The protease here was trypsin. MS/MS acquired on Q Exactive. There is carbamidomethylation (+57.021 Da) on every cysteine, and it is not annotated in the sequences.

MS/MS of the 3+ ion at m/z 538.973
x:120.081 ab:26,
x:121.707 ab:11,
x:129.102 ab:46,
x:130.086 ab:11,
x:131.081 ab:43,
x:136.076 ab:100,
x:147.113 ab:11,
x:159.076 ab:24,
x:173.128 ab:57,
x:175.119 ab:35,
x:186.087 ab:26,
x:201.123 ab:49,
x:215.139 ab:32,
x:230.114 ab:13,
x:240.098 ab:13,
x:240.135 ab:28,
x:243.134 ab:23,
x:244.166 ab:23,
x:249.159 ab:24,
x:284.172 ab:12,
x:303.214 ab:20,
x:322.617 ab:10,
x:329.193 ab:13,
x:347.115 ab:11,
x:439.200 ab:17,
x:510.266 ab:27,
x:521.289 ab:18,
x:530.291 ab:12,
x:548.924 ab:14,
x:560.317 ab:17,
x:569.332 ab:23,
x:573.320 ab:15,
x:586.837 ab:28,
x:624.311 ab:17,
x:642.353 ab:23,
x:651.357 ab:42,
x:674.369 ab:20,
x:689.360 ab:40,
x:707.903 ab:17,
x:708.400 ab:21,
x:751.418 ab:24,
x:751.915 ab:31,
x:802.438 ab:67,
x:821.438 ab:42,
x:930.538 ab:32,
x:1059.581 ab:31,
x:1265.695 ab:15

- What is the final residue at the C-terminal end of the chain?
  R, that is, arginine.

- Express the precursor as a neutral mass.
  First m/z − 1.00728, then × 3: 1613.897 Da.

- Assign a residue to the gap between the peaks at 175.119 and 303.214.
  Delta = 128.095; match: lysine (K) (residue mass 128.095).

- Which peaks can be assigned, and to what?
  175.119  y1 +R
303.214  y2 +K
560.317  y4 +QE
689.360  y5 +E
802.438  y6 +L
930.538  y7 +K
1059.581  y8 +E
530.291  y8^2
586.837  y9^2 +I
651.357  y10^2 +E
707.903  y11^2 +L
751.418  y12^2 +S
201.123  b2 +LS
521.289  y8-H2O^2
642.353  y10-H2O^2
173.128  a2
215.139  internal-LE-CO
243.134  internal-LE
708.400  y11^2 M+1
751.915  y12^2 M+1

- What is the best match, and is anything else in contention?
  {"LSLEIEKLEQEKR": "99%"}

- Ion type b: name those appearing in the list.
  b2.

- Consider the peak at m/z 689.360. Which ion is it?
  For m/z 689.360, the assignment is y5: the last 5 residues (EQEKR), charge 1+.

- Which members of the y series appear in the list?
  y1, y2, y4, y5, y6, y7, y8, y9, y10, y11 and y12.